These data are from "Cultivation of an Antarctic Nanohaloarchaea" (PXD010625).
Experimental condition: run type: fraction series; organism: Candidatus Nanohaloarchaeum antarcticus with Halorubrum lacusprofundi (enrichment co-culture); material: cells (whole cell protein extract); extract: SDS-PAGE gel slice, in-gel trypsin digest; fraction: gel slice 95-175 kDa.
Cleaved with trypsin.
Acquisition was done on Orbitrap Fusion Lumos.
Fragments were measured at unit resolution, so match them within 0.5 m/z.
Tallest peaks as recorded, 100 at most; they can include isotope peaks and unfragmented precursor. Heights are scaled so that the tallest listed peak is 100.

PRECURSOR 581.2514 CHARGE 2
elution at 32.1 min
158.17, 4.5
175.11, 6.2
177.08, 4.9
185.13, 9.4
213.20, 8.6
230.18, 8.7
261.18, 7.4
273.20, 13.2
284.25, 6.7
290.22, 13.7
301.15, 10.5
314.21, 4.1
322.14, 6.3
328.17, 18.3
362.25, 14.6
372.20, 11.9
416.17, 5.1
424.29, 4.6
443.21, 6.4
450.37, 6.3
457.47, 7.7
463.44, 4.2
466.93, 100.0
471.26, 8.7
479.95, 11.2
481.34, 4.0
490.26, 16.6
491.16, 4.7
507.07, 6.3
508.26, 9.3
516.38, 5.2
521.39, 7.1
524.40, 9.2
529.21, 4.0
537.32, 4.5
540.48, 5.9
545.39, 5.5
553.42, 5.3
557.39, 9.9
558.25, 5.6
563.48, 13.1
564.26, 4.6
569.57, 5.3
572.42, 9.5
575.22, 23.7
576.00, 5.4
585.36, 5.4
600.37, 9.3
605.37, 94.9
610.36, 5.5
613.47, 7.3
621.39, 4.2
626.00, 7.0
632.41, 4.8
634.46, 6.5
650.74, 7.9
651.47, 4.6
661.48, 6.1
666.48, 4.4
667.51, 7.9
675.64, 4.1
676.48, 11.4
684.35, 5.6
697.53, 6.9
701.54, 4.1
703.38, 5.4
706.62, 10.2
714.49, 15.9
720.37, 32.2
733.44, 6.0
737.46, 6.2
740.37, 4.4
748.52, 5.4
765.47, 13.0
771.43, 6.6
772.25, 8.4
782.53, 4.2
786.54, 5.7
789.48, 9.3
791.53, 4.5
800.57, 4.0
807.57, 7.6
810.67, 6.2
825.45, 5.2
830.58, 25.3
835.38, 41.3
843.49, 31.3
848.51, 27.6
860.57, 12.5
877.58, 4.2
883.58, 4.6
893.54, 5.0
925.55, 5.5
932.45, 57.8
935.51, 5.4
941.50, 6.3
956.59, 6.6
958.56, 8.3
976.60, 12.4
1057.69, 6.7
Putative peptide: GGDPDDPWFR (confidence 0.99)
Modified residues: none | Elemental formula: C52H68N14O17 | Backbone bonds with an ion: 8 of 9 | Neutral mass: 1160.488 Da | Order not fixed by the main ion series: none
Explained peaks:
ion	m/z
y1	175.11
b3	230.18
y2	322.14
y7²⁺	466.93
y3-H2O	490.26
y3-H2O iso1	491.16
y3	508.26
y8²⁺	524.40
a6	529.21
parent-H2O²⁺	572.42
y4	605.37
y5-NH3	703.38
y5	720.37
y6	835.38
y7	932.45